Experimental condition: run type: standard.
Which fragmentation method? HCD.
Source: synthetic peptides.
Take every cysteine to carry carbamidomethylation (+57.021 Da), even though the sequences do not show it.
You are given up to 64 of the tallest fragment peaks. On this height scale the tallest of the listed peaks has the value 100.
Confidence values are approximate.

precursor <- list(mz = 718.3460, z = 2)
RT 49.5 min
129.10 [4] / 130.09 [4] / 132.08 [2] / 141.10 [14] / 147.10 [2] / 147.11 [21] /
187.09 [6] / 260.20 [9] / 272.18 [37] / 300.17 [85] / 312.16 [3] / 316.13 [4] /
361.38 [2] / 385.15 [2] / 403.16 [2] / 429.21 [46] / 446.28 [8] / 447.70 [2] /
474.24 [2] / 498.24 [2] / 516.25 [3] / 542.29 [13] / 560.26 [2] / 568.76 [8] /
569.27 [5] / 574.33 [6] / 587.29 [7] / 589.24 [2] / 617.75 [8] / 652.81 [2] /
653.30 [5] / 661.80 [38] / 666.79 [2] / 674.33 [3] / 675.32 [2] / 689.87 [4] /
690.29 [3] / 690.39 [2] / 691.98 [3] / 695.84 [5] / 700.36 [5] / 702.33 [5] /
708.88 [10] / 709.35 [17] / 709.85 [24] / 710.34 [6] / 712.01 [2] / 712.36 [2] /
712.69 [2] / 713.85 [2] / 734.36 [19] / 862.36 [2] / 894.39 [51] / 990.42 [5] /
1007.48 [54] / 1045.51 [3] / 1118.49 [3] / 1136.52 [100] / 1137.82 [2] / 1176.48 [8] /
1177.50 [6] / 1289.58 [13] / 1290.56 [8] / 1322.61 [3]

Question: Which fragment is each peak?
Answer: 147.11: y1 +K, 260.20: y2 +L, 446.28: y3 +W, 574.33: y4 +Q, 734.36: y5 +C, 894.39: y6 +C, 447.70: y6²⁺, 1007.48: y7 +L, 1136.52: y8 +E, 568.76: y8²⁺, 1322.61: y9 +W, 661.80: y9²⁺, 300.17: b2 +LW, 429.21: b3 +E, 542.29: b4 +L, 702.33: b5 +C, 862.36: b6 +C, 990.42: b7 +Q, 1176.48: b8 +W, 1289.58: b9 +L, 129.10: y1-H2O, 130.09: y1-NH3, 560.26: y8-NH3²⁺, 653.30: y9-NH3²⁺, 272.18: a2, 674.33: a5, 316.13: internal WE, 385.15: internal ELC-H2O, 403.16: internal ELC, 589.24: internal WELC

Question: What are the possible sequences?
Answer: LWELCCQWLK - near certain, 99%

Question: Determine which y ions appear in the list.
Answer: y1, y2, y3, y4, y5, y6, y7, y8 and y9.

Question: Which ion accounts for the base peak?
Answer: m/z: 1136.52 | Ion: y8 | Description: the last 8 residues (ELCCQWLK), charge 1+

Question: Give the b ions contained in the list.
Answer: b2, b3, b4, b5, b6, b7, b8 and b9.